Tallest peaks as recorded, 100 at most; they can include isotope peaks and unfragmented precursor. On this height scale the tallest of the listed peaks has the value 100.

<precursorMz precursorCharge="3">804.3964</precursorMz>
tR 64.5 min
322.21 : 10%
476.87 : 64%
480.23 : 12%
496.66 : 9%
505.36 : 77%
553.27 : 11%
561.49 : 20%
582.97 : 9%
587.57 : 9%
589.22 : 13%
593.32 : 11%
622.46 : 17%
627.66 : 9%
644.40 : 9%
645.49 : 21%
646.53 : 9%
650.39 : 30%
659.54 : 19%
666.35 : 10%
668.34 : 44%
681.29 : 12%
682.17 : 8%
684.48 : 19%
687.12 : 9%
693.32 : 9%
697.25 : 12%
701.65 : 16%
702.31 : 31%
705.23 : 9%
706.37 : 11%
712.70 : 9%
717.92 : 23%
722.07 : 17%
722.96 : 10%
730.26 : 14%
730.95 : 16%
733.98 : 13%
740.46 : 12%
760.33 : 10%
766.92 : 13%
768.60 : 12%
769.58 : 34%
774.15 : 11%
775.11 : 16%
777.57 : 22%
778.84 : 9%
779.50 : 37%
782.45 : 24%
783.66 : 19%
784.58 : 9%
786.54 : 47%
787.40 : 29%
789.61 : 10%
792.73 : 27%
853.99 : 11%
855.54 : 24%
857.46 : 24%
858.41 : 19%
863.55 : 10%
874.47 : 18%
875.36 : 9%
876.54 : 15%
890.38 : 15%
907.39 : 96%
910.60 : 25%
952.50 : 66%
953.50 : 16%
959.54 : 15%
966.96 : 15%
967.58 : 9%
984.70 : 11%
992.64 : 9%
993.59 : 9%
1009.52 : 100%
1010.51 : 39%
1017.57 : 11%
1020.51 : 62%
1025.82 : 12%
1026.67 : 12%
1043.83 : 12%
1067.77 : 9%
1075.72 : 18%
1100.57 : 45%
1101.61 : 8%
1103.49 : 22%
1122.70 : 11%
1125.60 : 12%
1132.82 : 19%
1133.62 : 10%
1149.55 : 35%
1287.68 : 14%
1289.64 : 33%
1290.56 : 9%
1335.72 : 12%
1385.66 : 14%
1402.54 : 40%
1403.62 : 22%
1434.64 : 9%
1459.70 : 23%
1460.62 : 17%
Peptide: NFVNGQDVNDWIGPPNNNGVIK
Conf.: almost certain, 99%
Modified residues: none; Mass error: +0.3 ppm; Intensity explained: 39%; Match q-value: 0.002
Assignments: 476.87 y9 2+, 505.36 y10 2+, 644.40 y6, 645.49 b11 2+, 702.31 b12 2+, 730.26 b13 2+, 740.46 y7-H2O, 769.58 y14 2+, 778.84 b14 2+, 855.54 y8, 874.47 b8, 875.36 b8 13C, 876.54 y16 2+, 952.50 y9, 953.50 y9 13C, 1009.52 y10, 1010.51 y10 13C, 1075.72 y20 2+, 1103.49 b10, 1122.70 y11, 1149.55 y21 2+, 1289.64 b11, 1290.56 b11 13C, 1402.54 b12, 1403.62 b12 13C, 1459.70 b13, 1460.62 b13 13C

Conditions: The peptides result from digestion with trypsin. Instrument: LTQ Orbitrap Velos; fragmentation: CID. Fragment m/z values are accurate only to about 0.5.